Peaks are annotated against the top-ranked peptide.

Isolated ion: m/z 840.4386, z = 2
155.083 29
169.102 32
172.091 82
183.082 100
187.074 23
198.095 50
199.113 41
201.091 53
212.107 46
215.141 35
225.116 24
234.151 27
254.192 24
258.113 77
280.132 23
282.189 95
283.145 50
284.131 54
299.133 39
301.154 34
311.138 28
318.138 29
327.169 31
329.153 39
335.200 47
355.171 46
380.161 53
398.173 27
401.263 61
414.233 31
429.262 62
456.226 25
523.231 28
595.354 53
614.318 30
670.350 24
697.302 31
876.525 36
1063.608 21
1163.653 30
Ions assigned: 234.151 [y2]; 335.200 [y3]; 595.354 [y5]; 876.525 [y8]; 1163.653 [y11]; 201.091 [b2]; 258.113 [b3]; 329.153 [b4]; 183.082 [b2-H2O]; 311.138 [b4-H2O]; 398.173 [b5-H2O]; 301.154 [a4]; 282.189 [internal PAL]; 284.131 [internal DAP]; 318.138 [internal TTD]; 355.171 [internal DAPA]; 429.262 [internal PALF]
Candidates:
1. EAGASTTDAPALFITSK, probability 0.99
Modifications: none
Molecular formula: C73H118N18O27
Calculated monoisotopic mass: 1678.8414 Da
Precursor mass error: +12.7 ppm
Explained intensity: 50%
Bond coverage: 8 of 16
Order taken from the database: E1-A2, S5-T6, T7-A9, P10-L12, F13-I14, S16-K17

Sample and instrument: Leptospira biflexa cell proteins separated by SDS-PAGE; lanes cut into sections, in-gel digested, analysed by LC-MS/MS on a Q Exactive. The sample: organism: Leptospira biflexa; strain: serovar Patoc strain Patoc 1 (Paris); fraction: gel section 9. Enzyme used for proteolysis: trypsin. The data come from Q Exactive.